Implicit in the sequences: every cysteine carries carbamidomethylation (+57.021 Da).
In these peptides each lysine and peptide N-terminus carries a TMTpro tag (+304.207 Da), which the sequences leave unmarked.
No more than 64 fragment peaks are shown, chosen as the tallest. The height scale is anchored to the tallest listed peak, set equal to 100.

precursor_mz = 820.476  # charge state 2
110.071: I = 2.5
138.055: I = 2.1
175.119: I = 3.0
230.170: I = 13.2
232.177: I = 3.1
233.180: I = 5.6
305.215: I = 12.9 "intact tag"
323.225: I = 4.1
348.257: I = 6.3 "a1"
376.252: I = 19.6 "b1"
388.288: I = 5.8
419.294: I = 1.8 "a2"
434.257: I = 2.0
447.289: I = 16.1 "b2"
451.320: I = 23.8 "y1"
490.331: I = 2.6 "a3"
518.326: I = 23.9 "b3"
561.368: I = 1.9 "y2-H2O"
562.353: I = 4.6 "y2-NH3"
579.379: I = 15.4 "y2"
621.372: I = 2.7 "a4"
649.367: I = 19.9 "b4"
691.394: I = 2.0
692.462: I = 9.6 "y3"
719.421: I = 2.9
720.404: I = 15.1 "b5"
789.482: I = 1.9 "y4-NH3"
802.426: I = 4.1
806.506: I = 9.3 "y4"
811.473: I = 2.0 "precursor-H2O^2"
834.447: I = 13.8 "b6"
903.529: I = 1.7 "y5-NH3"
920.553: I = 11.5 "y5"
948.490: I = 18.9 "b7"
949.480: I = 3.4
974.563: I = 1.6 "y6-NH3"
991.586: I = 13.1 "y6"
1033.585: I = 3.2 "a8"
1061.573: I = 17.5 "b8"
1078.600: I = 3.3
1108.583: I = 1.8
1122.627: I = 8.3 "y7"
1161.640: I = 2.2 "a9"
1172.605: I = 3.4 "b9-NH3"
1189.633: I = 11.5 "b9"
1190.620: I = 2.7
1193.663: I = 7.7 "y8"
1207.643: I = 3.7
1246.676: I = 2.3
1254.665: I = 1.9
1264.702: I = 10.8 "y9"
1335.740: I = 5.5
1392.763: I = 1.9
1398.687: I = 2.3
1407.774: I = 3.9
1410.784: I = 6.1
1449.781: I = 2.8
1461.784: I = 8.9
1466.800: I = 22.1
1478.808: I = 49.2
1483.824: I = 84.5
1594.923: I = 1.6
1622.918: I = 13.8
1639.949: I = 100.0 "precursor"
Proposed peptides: {"AAAMANNLQK": "99%"}
Mods: only the fixed ones
Monoisotopic mass: 1638.9373 Da
Explained intensity: 60%
Bonds covered: 9 of 9
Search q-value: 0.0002
Protein match: RNA-binding protein 39 (Rbm39, Q5BJP4)
Order not shown by the fragments: none

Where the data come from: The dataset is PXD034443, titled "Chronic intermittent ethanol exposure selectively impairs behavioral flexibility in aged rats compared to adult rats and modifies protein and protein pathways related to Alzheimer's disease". The material is from Rattus norvegicus. Conditions of this sample: material: hippocampus; time: young adult (8 weeks old at start); tmt mix: ethanol gavage and water gavage rats; fraction: 10. Proteolysis: trypsin. The measurements were made on Q Exactive HF.